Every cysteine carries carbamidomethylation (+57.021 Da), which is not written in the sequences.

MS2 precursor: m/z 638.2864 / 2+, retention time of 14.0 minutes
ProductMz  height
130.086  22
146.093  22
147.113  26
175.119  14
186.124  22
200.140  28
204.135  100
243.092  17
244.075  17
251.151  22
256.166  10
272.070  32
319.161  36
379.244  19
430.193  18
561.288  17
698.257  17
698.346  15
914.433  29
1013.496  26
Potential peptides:
1) QCTSTHLEN(deam)GK (confidence 99%)
Molecular formula: C50H82N16O21S; Monoisotopic mass: 1274.5561 Da; Matched intensity: 64%; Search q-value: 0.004; Taxon: Equus caballus; Measured neutral mass: 1274.558 Da; Order not fixed by the main ion series: Q1-T5, L7-E8
Fragment annotation:
- 147.113: y1
- 204.135: y2
- 319.161: y3
- 561.288: y5
- 698.346: y6
- 130.086: y1-NH3
- 186.124: y2-H2O
- 430.193: y4-H2O
- 272.070: b2-NH3
- 698.257: b6-NH3
- 251.151: int(HL)

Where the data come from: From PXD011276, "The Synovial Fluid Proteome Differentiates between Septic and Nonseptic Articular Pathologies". This one is from Equus caballus. Sample conditions: material: synovial fluid; health: healthy; collection: post mortem, abattoir; extract: ProteoMiner low-abundance protein enrichment, on-bead tryptic digest. The enzyme used for digestion was trypsin. Data acquired on Q Exactive.